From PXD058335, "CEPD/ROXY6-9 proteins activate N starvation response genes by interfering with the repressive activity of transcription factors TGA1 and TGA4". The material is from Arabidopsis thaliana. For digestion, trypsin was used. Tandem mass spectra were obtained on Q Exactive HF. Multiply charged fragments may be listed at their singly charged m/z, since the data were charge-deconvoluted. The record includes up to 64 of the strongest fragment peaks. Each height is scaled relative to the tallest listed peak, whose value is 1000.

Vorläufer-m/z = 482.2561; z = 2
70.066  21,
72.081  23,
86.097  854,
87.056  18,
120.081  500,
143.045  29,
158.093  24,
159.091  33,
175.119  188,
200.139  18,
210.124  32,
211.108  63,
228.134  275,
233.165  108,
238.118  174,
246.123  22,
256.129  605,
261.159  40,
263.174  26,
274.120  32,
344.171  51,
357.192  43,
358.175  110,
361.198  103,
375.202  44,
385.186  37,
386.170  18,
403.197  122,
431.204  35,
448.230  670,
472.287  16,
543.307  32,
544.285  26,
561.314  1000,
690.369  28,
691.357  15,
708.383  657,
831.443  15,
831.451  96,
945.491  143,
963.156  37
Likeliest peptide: (+27.99)-NLFLSWR
ID confidence: likely, 80%
Neutral mass: 962.498 Da
Interpreted peaks: 86.097 (Imm-L/I) | 87.056 (Imm-N) | 120.081 (Imm-F) | 143.045 (b_1) | 158.093 (y_1-17) | 159.091 (Imm-W) | 175.119 (y_1) | 228.134 (a_2) | 233.165 (internal-LF-28) | 238.118 (b_2-18) | 246.123 (internal-SW-28) | 256.129 (b_2) | 261.159 (internal-LF) | 274.120 (internal-SW) | 344.171 (y_2-17) | 361.198 (y_2) | 375.202 (a_3) | 385.186 (b_3-18) | 386.170 (b_3-17) | 403.197 (b_3) | 431.204 (y_3-17) | 448.230 (y_3) | 543.307 (y_4-18) | 544.285 (y_4-17) | 561.314 (y_4) | 690.369 (y_5-18) | 691.357 (y_5-17) | 708.383 (y_5)